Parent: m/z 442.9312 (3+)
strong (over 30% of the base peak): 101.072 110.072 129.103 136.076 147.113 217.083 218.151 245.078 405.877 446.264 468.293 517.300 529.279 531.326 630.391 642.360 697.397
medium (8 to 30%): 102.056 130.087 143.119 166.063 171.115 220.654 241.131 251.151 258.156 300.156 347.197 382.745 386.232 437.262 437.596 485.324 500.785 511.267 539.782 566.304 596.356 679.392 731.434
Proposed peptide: TRPLQTLAVEAK
Match confidence: 99%
Other candidates: none in contention
Formula: C58H103N17O18
Calculated monoisotopic mass: 1325.7667 Da
Backbone bonds with an ion: 9 of 11
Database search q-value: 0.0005
Protein: PTS sugar transporter subunit IIA (C3Y92_11930, A0A4P6HL75)
Protein positions: 113-124
Measured neutral mass: 1325.772 Da
Identified fragments: 147.113 [y1], 218.151 [y2], 347.197 [y3], 446.264 [y4], 517.300 [y5], 630.391 [y6], 731.434 [y7], 258.156 [b2], 468.293 [b4], 596.356 [b5], 697.397 [b6], 129.103 [y1-H2O], 130.087 [y1-NH3], 241.131 [b2-NH3], 679.392 [b6-H2O], 437.262 [prec-NH3³⁺], 300.156 [internal AVE], 101.072 [immonium Q], 102.056 [immonium E], 437.596 [prec-NH3³⁺+i]

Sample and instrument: The sample: material: cells; genotype: wild type; treatment: electron donor: methanol; dose: 20 mM; medium: sulfate basal medium with cobalt and vitamin B12; time: mid-exponential phase. The peptides come from proteins digested with trypsin. Acquisition details: instrument Orbitrap Exploris 480, fragmentation HCD.